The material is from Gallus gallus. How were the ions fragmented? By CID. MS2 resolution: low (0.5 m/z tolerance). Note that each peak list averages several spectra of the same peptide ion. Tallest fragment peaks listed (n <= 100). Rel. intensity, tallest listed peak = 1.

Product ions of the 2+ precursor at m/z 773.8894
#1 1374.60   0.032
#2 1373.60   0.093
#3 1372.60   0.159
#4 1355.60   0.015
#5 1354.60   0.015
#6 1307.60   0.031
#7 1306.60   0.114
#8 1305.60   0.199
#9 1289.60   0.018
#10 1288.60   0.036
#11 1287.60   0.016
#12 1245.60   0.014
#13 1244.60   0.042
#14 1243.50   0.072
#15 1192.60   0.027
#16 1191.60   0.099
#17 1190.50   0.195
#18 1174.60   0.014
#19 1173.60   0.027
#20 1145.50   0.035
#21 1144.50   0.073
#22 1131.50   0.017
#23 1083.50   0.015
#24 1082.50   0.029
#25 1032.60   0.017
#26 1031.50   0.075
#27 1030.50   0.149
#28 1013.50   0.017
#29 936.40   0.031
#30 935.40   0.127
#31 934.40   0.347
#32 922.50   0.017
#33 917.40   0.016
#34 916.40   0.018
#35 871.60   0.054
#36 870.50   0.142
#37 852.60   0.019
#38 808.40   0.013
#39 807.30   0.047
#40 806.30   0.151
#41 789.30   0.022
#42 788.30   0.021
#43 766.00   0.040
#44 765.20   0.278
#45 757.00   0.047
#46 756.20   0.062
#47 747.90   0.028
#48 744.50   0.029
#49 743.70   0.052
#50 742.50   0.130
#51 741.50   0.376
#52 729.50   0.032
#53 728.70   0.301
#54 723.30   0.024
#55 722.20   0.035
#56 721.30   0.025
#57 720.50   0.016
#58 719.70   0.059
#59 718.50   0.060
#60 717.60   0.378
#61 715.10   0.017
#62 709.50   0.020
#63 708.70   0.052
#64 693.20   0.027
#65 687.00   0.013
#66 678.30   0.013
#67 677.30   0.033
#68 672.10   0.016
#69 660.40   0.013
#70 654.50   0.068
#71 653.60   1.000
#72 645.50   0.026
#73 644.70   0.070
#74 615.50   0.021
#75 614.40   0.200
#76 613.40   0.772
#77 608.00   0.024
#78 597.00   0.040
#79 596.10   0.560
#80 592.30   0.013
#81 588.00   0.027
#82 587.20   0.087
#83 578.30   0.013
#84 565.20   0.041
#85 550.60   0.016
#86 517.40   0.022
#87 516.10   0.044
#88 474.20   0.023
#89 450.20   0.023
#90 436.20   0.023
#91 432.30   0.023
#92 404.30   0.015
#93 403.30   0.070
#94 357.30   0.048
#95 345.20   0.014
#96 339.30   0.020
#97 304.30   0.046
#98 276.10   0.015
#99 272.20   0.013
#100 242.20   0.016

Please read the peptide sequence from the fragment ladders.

With m/z 773.8894 and charge 2+, the precursor has a neutral mass of 1545.764 Da.

y ions, from the C-terminus, starting at water plus a proton (19.018):
y2 304.30: +285.28 = a gap, perhaps E + R, or V + W
y3 403.30: +99.00 = V
y5 613.40: +210.10 = a gap, perhaps L/I + P
y6 741.50: +128.10 = K/Q
y7 870.50: +129.00 = E
y? 1030.50: +160.00 = a gap, perhaps C + G
y? 1190.50: +160.00 = a gap, perhaps C + G
y? 1305.60: +115.10 = D
Final y -> MH+: 241.17 = a gap, perhaps K/Q + L/I

b ladder, starting at 1.007 for a proton, read from the N-terminus:
b? 357.30: +356.29 = a gap (residues unknown)
b? 677.30: +320.00 = a gap (residues unknown)
b? 806.30: +129.00 = E
b? 934.40: +128.10 = K/Q
b? 1031.50: +97.10 = P
b? 1144.50: +113.00 = L/I
b? 1243.50: +99.00 = V
b? 1372.60: +129.10 = E
Gap from the last b ion to MH+ - H2O: 156.16 = R

These singly charged ions give only part of the sequence: <gap 241.17>D<gap 160.00><gap 160.00>E(K/Q)PLVER. L is written for L/I.

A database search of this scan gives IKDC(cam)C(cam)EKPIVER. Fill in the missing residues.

- IK: calculated 241.179, observed 241.17
- C(cam): calculated 160.031, observed 160.00
- C(cam): calculated 160.031, observed 160.00
Peptide mass: 1545.764 Da (calculated).

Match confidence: very strong, 99%
Explained peaks: {"653.60": "y_10++", "613.40": "y_5", "596.10": "y_9++", "717.60": "y_11++", "741.50": "y_6", "934.40": "b_7", "765.20": "precursor-H2O++", "614.40": "y_5 13C", "1305.60": "y_10", "1190.50": "y_9", "1372.60": "b_11", "806.30": "b_6", "1030.50": "y_8", "870.50": "y_7", "742.50": "y_6 13C", "935.40": "b_7 13C", "1306.60": "y_10 13C", "1191.60": "y_9 13C", "1373.60": "b_11 13C", "1031.50": "b_8", "1144.50": "b_9", "1243.50": "b_10", "403.30": "y_3", "871.60": "y_7 13C", "357.30": "b_3", "807.30": "b_6 13C", "304.30": "y_2", "1244.60": "b_10 13C", "1288.60": "y_10-NH3", "1145.50": "b_9 13C", "677.30": "b_5", "1173.60": "y_9-NH3", "789.30": "b_6-NH3", "788.30": "b_6-H2O", "339.30": "b_3-H2O", "1289.60": "y_10-NH3 13C", "1032.60": "b_8 13C", "404.30": "y_3 13C", "1174.60": "y_9-NH3 13C", "678.30": "b_5 13C"}